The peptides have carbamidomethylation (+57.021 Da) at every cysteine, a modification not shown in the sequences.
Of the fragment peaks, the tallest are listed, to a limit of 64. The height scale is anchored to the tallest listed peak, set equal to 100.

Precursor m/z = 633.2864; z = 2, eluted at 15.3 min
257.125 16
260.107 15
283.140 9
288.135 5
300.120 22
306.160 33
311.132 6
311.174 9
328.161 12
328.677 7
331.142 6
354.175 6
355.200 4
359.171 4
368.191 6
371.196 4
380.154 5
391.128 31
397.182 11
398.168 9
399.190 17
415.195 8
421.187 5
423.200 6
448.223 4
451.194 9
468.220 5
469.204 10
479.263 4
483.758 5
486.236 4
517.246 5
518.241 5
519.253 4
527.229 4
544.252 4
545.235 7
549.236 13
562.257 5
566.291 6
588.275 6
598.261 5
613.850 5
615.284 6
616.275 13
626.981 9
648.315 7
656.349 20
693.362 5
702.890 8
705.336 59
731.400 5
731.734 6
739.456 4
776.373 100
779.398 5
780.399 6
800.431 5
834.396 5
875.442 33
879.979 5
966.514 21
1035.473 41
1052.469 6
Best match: TECVAGVQDMR - 0.99
Mods: only the fixed ones | Chemical formula: C49H84N16O19S2 | Monoisotopic mass: 1264.5540 Da | Precursor error: +3.3 ppm | Cleavages seen: 7 of 10 | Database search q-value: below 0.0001 | Protein: GTP cyclohydrolase II (MXAN_0122, Q1DG18) | Protein's organism: Myxococcus xanthus | Measured neutral mass: 1264.558 Da
Ions assigned: 260.107 -> int. CV | 306.160 -> y2 | 331.142 -> int. CVA | 391.128 -> b3 | 421.187 -> y3 | 518.241 -> y9(2+) | 648.315 -> y5 | 705.336 -> y6 | 776.373 -> y7 | 875.442 -> y8 | 1035.473 -> y9
Likely co-fragmented peptide: AAPAAPAAQPKPPAPAPEKPAAAKPAAAPAQAGGR, 5+, precursor 633.95. Ions: 311.174 -> b4 | 479.263 -> b6 | 656.349 -> y7 | 966.514 -> y11

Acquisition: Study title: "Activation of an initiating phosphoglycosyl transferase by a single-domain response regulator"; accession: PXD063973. Organism of origin: Myxococcus xanthus DK 1622. Recorded for this sample: strain: DK1622 background; material: cells. Digestion protease: trypsin. Precursors were fragmented using HCD; instrument: Orbitrap Exploris 480.